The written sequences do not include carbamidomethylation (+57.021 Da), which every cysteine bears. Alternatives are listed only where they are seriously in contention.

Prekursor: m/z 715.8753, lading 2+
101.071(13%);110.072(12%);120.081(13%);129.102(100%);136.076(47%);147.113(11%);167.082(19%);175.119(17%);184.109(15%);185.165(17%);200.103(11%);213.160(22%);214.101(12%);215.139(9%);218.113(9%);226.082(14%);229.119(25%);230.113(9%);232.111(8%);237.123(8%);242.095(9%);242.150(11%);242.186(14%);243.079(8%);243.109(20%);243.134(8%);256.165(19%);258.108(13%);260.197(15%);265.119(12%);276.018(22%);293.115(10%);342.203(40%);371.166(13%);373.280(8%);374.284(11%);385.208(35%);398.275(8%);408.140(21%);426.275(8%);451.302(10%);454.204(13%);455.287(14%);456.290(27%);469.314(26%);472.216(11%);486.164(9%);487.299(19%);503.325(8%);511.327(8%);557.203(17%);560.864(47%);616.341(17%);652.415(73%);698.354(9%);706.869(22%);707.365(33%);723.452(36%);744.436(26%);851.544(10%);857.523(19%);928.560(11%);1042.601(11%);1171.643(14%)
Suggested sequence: QMENALKELQAR (confidence 99%)
Mods: none; Molecular formula: C59H103N19O20S; Calculated monoisotopic mass: 1429.7347 Da; Matched intensity: 21%; Stretches of unproven order: Q1-M2, L9-A11
Annotation: 707.365 prec-NH3^2, 744.436 y(6), 706.869 prec-H2O^2, 487.299 y(4), 857.523 y(7), 175.119 y(1), 557.203 b(5)-NH3, 616.341 y(5), 1171.643 y(10), 101.071 a(1), 1042.601 y(9), 928.560 y(8), 486.164 b(4)-NH3, 242.095 b(2)-H2O, 243.079 b(2)-NH3, 232.111 a(2)

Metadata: This sample is of Macrostomum lignano origin. Sample details: strain: DV1. The protease here was trypsin. Spectra from Q Exactive, fragmentation method HCD.